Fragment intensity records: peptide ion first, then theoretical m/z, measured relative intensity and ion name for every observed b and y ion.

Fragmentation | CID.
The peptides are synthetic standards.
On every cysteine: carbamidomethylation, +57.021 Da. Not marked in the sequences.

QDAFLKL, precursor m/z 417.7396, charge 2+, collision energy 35
(132.102,8%) <y(1)>,
(244.093,10%) <b(2)>,
(260.197,100%) <y(2)>,
(296.197,2%) <y(5)(2+)>,
(315.130,4%) <b(3)>,
(352.192,11%) <b(6)(2+)>,
(353.710,4%) <y(6)(2+)>,
(373.281,58%) <y(3)>,
(462.198,3%) <b(4)>,
(520.349,18%) <y(4)>,
(575.282,10%) <b(5)>,
(591.386,19%) <y(5)>,
(703.377,8%) <b(6)>,
(706.413,3%) <y(6)>

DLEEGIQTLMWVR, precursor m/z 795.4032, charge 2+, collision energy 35
(229.118,1%) <b(2)>,
(274.187,17%) <y(2)>,
(358.161,7%) <b(3)>,
(403.223,2%) <y(6)(2+)>,
(460.267,87%) <y(3)>,
(467.252,3%) <y(7)(2+)>,
(487.203,12%) <b(4)>,
(523.794,2%) <y(8)(2+)>,
(544.225,13%) <b(5)>,
(552.305,3%) <y(9)(2+)>,
(591.307,100%) <y(4)>,
(616.826,4%) <y(10)(2+)>,
(657.309,47%) <b(6)>,
(681.348,38%) <y(11)(2+)>,
(704.391,31%) <y(5)>,
(737.890,4%) <y(12)(2+)>,
(785.368,21%) <b(7)>,
(805.439,40%) <y(6)>,
(886.415,17%) <b(8)>,
(933.497,71%) <y(7)>,
(999.499,56%) <b(9)>,
(1046.582,14%) <y(8)>,
(1103.603,33%) <y(9)>,
(1130.540,54%) <b(10)>,
(1232.646,21%) <y(10)>,
(1316.619,24%) <b(11)>,
(1361.688,2%) <y(11)>,
(1415.688,28%) <b(12)>

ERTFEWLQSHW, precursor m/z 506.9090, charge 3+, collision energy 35
(205.097,9%) <y(1)>,
(279.127,10%) <y(4)(2+)>,
(332.158,4%) <b(5)(2+)>,
(335.669,20%) <y(5)(2+)>,
(342.156,7%) <y(2)>,
(387.199,1%) <b(3)>,
(425.198,16%) <b(6)(2+)>,
(429.188,64%) <y(3)>,
(481.740,83%) <b(7)(2+)>,
(493.230,96%) <y(7)(2+)>,
(534.267,2%) <b(4)>,
(545.769,36%) <b(8)(2+)>,
(557.247,100%) <y(4)>,
(566.764,2%) <y(8)(2+)>,
(589.285,5%) <b(9)(2+)>,
(617.288,2%) <y(9)(2+)>,
(657.815,31%) <b(10)(2+)>,
(663.310,20%) <b(5)>,
(670.331,24%) <y(5)>,
(695.339,8%) <y(10)(2+)>,
(849.389,23%) <b(6)>,
(856.410,6%) <y(6)>,
(962.473,6%) <b(7)>

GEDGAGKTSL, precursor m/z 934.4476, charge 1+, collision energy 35
(302.098,3%) <b(3)>,
(359.120,4%) <b(4)>,
(430.157,20%) <b(5)>,
(448.277,9%) <y(4)>,
(487.178,20%) <b(6)>,
(505.298,23%) <y(5)>,
(576.335,5%) <y(6)>,
(615.273,56%) <b(7)>,
(633.357,71%) <y(7)>,
(716.321,100%) <b(8)>,
(748.384,40%) <y(8)>,
(803.353,47%) <b(9)>

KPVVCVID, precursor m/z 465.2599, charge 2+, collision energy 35
(134.045,3%) <y(1)>,
(226.155,2%) <b(2)>,
(247.129,17%) <y(2)>,
(325.223,4%) <b(3)>,
(342.199,9%) <b(6)(2+)>,
(346.197,2%) <y(3)>,
(398.741,100%) <b(7)(2+)>,
(424.292,19%) <b(4)>,
(506.228,15%) <y(4)>,
(584.323,5%) <b(5)>,
(605.296,3%) <y(5)>,
(683.391,63%) <b(6)>,
(704.365,2%) <y(6)>,
(796.475,42%) <b(7)>

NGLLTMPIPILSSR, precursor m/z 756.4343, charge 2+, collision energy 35
(285.156,10%) <b(3)>,
(349.183,1%) <y(3)>,
(398.240,6%) <b(4)>,
(462.267,2%) <y(4)>,
(499.287,8%) <b(5)>,
(614.360,5%) <y(11)(2+)>,
(630.328,15%) <b(6)>,
(670.902,1%) <y(12)(2+)>,
(672.404,10%) <y(6)>,
(840.465,4%) <b(8)>,
(882.541,100%) <y(8)>,
(1013.581,21%) <y(9)>,
(1050.602,2%) <b(10)>,
(1114.629,30%) <y(10)>,
(1163.686,2%) <b(11)>,
(1227.713,13%) <y(11)>

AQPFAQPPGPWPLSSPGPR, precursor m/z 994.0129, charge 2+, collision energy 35
(426.246,4%) <y(4)>,
(444.224,12%) <b(4)>,
(498.767,2%) <y(9)(2+)>,
(513.278,3%) <y(5)>,
(515.261,7%) <b(5)>,
(600.310,3%) <y(6)>,
(624.330,1%) <y(12)(2+)>,
(643.320,23%) <b(6)>,
(672.857,24%) <y(13)(2+)>,
(713.394,2%) <y(7)>,
(740.373,3%) <b(7)>,
(810.447,10%) <y(8)>,
(837.425,6%) <b(8)>,
(845.939,3%) <y(16)(2+)>,
(894.447,75%) <b(9)>,
(958.494,5%) <y(18)(2+)>,
(1093.579,5%) <y(10)>,
(1150.600,5%) <y(11)>,
(1177.579,7%) <b(11)>,
(1247.653,7%) <y(12)>,
(1274.632,1%) <b(12)>,
(1344.706,100%) <y(13)>,
(1387.716,2%) <b(13)>,
(1472.765,5%) <y(14)>,
(1474.748,1%) <b(14)>,
(1543.802,3%) <y(15)>,
(1561.780,4%) <b(15)>,
(1812.907,2%) <b(18)>

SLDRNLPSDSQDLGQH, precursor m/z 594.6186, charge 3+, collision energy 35
(201.123,5%) <b(2)>,
(284.135,2%) <y(2)>,
(285.138,1%) <y(5)(2+)>,
(341.157,26%) <y(3)>,
(349.167,4%) <y(6)(2+)>,
(350.193,6%) <b(6)(2+)>,
(392.683,8%) <y(7)(2+)>,
(398.719,13%) <b(7)(2+)>,
(442.235,11%) <b(8)(2+)>,
(450.196,5%) <y(8)(2+)>,
(454.241,22%) <y(4)>,
(472.251,4%) <b(4)>,
(493.712,6%) <y(9)(2+)>,
(499.749,21%) <b(9)(2+)>,
(542.239,100%) <y(10)(2+)>,
(543.265,42%) <b(10)(2+)>,
(569.268,43%) <y(5)>,
(586.294,27%) <b(5)>,
(598.781,1%) <y(11)(2+)>,
(607.294,14%) <b(11)(2+)>,
(655.802,9%) <y(12)(2+)>,
(664.807,27%) <b(12)(2+)>,
(697.326,13%) <y(6)>,
(699.378,89%) <b(6)>,
(721.350,47%) <b(13)(2+)>,
(733.853,7%) <y(13)(2+)>,
(749.860,45%) <b(14)(2+)>,
(784.358,23%) <y(7)>,
(791.366,38%) <y(14)(2+)>,
(796.431,3%) <b(7)>,
(813.890,6%) <b(15)(2+)>,
(847.908,6%) <y(15)(2+)>,
(883.463,6%) <b(8)>,
(899.385,8%) <y(8)>,
(986.417,14%) <y(9)>,
(998.490,6%) <b(9)>,
(1083.470,8%) <y(10)>,
(1085.522,3%) <b(10)>

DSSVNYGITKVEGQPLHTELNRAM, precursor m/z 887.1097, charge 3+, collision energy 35
(290.098,1%) <b(3)>,
(377.197,2%) <y(3)>,
(389.167,2%) <b(4)>,
(486.240,14%) <y(8)(2+)>,
(491.239,4%) <y(4)>,
(503.210,2%) <b(5)>,
(533.264,2%) <b(10)(2+)>,
(542.782,3%) <y(9)(2+)>,
(582.798,3%) <b(11)(2+)>,
(591.308,33%) <y(10)(2+)>,
(604.324,13%) <y(5)>,
(647.320,3%) <b(12)(2+)>,
(655.338,2%) <y(11)(2+)>,
(666.273,9%) <b(6)>,
(675.830,3%) <b(13)(2+)>,
(683.848,23%) <y(12)(2+)>,
(723.294,3%) <b(7)>,
(733.366,17%) <y(6)>,
(739.860,12%) <b(14)(2+)>,
(748.370,16%) <y(13)(2+)>,
(788.386,5%) <b(15)(2+)>,
(797.904,25%) <y(14)(2+)>,
(834.414,48%) <y(7)>,
(836.378,9%) <b(8)>,
(844.928,3%) <b(16)(2+)>,
(861.951,10%) <y(15)(2+)>,
(912.475,41%) <y(16)(2+)>,
(913.458,19%) <b(17)(2+)>,
(937.426,2%) <b(9)>,
(963.981,6%) <b(18)(2+)>,
(969.017,16%) <y(17)(2+)>,
(971.473,30%) <y(8)>,
(997.528,100%) <y(18)(2+)>,
(1028.503,8%) <b(19)(2+)>,
(1065.521,2%) <b(10)>,
(1079.060,56%) <y(19)(2+)>,
(1084.557,7%) <y(9)>,
(1136.081,96%) <y(20)(2+)>,
(1142.066,3%) <b(21)(2+)>,
(1164.589,9%) <b(11)>,
(1181.609,35%) <y(10)>,
(1185.615,14%) <y(21)(2+)>,
(1220.117,1%) <b(22)(2+)>,
(1229.131,7%) <y(22)(2+)>,
(1255.635,1%) <b(23)(2+)>,
(1293.632,10%) <b(12)>,
(1309.668,1%) <y(11)>,
(1350.654,2%) <b(13)>,
(1366.690,8%) <y(12)>,
(1478.712,9%) <b(14)>,
(1495.732,4%) <y(13)>,
(1594.801,3%) <y(14)>,
(1688.849,3%) <b(16)>

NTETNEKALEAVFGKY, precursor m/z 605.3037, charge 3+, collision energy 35
(182.081,8%) <y(1)>,
(216.098,4%) <b(2)>,
(307.171,1%) <y(5)(2+)>,
(310.176,5%) <y(2)>,
(342.689,4%) <y(6)(2+)>,
(345.140,4%) <b(3)>,
(367.198,15%) <y(3)>,
(407.211,3%) <y(7)(2+)>,
(444.707,2%) <b(8)(2+)>,
(446.188,1%) <b(4)>,
(463.753,5%) <y(8)(2+)>,
(499.271,4%) <y(9)(2+)>,
(501.249,9%) <b(9)(2+)>,
(514.266,39%) <y(4)>,
(560.231,11%) <b(5)>,
(563.319,5%) <y(10)(2+)>,
(565.770,16%) <b(10)(2+)>,
(613.334,11%) <y(5)>,
(627.840,4%) <y(11)(2+)>,
(650.823,25%) <b(12)(2+)>,
(684.372,18%) <y(6)>,
(684.862,10%) <y(12)(2+)>,
(689.274,5%) <b(6)>,
(724.357,26%) <b(13)(2+)>,
(735.385,20%) <y(13)(2+)>,
(752.868,8%) <b(14)(2+)>,
(799.907,52%) <y(14)(2+)>,
(813.414,13%) <y(7)>,
(817.369,100%) <b(7)>,
(850.430,5%) <y(15)(2+)>,
(888.406,2%) <b(8)>,
(926.498,4%) <y(8)>,
(997.535,2%) <y(9)>,
(1001.490,2%) <b(9)>,
(1130.532,2%) <b(10)>,
(1201.570,1%) <b(11)>,
(1300.638,3%) <b(12)>

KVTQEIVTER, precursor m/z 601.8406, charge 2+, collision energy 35
(228.171,6%) <b(2)>,
(304.162,2%) <y(2)>,
(329.218,2%) <b(3)>,
(405.209,16%) <y(3)>,
(457.277,2%) <b(4)>,
(488.259,4%) <y(8)(2+)>,
(504.278,22%) <y(4)>,
(514.785,12%) <b(9)(2+)>,
(537.793,6%) <y(9)(2+)>,
(586.320,8%) <b(5)>,
(617.362,24%) <y(5)>,
(699.404,8%) <b(6)>,
(746.404,29%) <y(6)>,
(798.472,18%) <b(7)>,
(874.463,20%) <y(7)>,
(899.520,4%) <b(8)>,
(975.511,100%) <y(8)>,
(1028.562,6%) <b(9)>,
(1074.579,41%) <y(9)>

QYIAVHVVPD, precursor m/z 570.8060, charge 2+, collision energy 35
(231.098,94%) <y(2)>,
(292.129,3%) <b(2)>,
(330.166,4%) <y(3)>,
(405.213,3%) <b(3)>,
(406.227,2%) <b(7)(2+)>,
(429.234,1%) <y(4)>,
(455.761,4%) <b(8)(2+)>,
(504.287,5%) <b(9)(2+)>,
(506.777,2%) <y(9)(2+)>,
(665.362,2%) <y(6)>,
(736.399,5%) <y(7)>,
(811.446,3%) <b(7)>,
(849.483,5%) <y(8)>,
(910.515,100%) <b(8)>

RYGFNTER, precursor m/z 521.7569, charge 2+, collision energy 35
(175.119,63%) <y(1)>,
(260.130,3%) <y(4)(2+)>,
(262.634,2%) <b(4)(2+)>,
(304.162,7%) <y(2)>,
(320.172,7%) <b(2)>,
(370.180,6%) <b(6)(2+)>,
(377.193,9%) <b(3)>,
(405.209,6%) <y(3)>,
(434.701,1%) <b(7)(2+)>,
(443.706,3%) <y(7)(2+)>,
(524.262,5%) <b(4)>,
(638.305,27%) <b(5)>,
(666.321,8%) <y(5)>,
(723.342,44%) <y(6)>,
(739.352,24%) <b(6)>,
(868.395,100%) <b(7)>,
(886.405,63%) <y(7)>

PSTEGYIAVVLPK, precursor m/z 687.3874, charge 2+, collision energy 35
(244.166,34%) <y(2)>,
(286.140,7%) <b(3)>,
(313.715,4%) <y(6)(2+)>,
(357.250,32%) <y(3)>,
(370.257,3%) <y(7)(2+)>,
(415.182,23%) <b(4)>,
(451.789,4%) <y(8)(2+)>,
(456.318,24%) <y(4)>,
(472.204,7%) <b(5)>,
(480.300,4%) <y(9)(2+)>,
(544.821,7%) <y(10)(2+)>,
(555.386,32%) <y(5)>,
(595.345,15%) <y(11)(2+)>,
(626.424,73%) <y(6)>,
(635.267,31%) <b(6)>,
(638.861,20%) <y(12)(2+)>,
(739.508,59%) <y(7)>,
(748.351,28%) <b(7)>,
(819.388,23%) <b(8)>,
(902.571,45%) <y(8)>,
(918.457,27%) <b(9)>,
(959.592,100%) <y(9)>,
(1017.525,42%) <b(10)>,
(1088.635,35%) <y(10)>,
(1130.609,39%) <b(11)>,
(1189.683,45%) <y(11)>,
(1227.662,3%) <b(12)>,
(1276.715,18%) <y(12)>